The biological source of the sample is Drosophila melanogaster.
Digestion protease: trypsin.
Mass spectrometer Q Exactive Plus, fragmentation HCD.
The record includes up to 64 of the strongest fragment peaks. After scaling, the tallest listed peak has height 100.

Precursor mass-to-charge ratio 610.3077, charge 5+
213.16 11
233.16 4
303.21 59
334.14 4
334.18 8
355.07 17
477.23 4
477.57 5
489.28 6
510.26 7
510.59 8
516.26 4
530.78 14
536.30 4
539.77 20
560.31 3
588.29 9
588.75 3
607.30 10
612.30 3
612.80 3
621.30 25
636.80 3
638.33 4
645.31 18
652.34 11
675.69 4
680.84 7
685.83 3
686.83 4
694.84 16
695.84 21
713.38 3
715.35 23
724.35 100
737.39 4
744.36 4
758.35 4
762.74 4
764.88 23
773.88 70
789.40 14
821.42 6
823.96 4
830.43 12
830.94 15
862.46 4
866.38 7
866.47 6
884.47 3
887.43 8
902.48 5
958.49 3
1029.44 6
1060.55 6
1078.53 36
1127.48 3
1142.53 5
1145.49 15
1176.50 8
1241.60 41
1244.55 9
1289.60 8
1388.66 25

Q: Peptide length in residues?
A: Residues: 26.

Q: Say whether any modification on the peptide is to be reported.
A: The answer is no.

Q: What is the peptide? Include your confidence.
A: {"VLWHPTQTDYFIVGTNDGTLHYADKR": "99%"}

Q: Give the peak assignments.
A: b2 213.16; y2 303.21; y4 489.28; y14 3+ 516.26; y9 2+ 530.78; b4 536.30; b9 2+ 539.77; y10 2+ 588.29; b10-H2O 2+ 612.30; b10-H2O 2+ iso1 612.80; b10 2+ 621.30; y11-NH3 2+ 636.80; y11 2+ 645.31; y5 652.34; b11-H2O 2+ 685.83; y12-H2O 2+ 686.83; b11 2+ 694.84; y12 2+ 695.84; y13-H2O 2+ 715.35; y13 2+ 724.35; y14-H2O 2+ 764.88; y14 2+ 773.88; y6 789.40; y15-H2O 2+ 821.42; y15 2+ 830.43; b7 862.46; y7 902.48; y9 1060.55; b9 1078.53; b10 1241.60; b11 1388.66